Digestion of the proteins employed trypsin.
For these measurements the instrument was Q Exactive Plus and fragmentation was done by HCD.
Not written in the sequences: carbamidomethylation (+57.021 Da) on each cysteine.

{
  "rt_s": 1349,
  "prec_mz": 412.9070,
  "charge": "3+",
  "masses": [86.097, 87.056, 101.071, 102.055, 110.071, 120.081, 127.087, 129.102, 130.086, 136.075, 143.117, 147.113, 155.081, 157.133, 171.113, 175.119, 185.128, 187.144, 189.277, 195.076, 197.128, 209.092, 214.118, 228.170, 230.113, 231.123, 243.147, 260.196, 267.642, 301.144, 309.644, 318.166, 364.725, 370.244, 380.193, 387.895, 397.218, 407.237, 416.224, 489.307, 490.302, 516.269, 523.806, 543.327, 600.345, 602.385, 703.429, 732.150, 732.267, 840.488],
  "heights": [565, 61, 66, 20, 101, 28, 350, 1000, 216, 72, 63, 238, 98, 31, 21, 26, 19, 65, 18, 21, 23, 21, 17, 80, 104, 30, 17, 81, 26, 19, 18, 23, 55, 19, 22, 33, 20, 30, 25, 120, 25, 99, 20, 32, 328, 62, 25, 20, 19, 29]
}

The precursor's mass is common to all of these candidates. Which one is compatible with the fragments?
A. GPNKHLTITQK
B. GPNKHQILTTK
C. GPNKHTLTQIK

C fits best. Count the b and y ions that match: 7 for A, 6 for B and 9 for C.

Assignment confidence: high
Identified fragments:
mz,ion
129.10,y(1)-H2O
86.10,imm. L/I
127.09,a(2)
147.11,y(1)
130.09,y(1)-NH3
230.11,int(TQ)
110.07,imm. H
516.27,b(5)-H2O
155.08,b(2)
260.20,y(2)
101.07,imm. Q
602.39,y(5)
87.06,imm. N
840.49,y(7)
267.64,b(5)++
703.43,y(6)
416.22,b(8)-H2O++
318.17,b(6)++
380.19,b(4)-NH3
397.22,b(4)
370.24,y(3)-H2O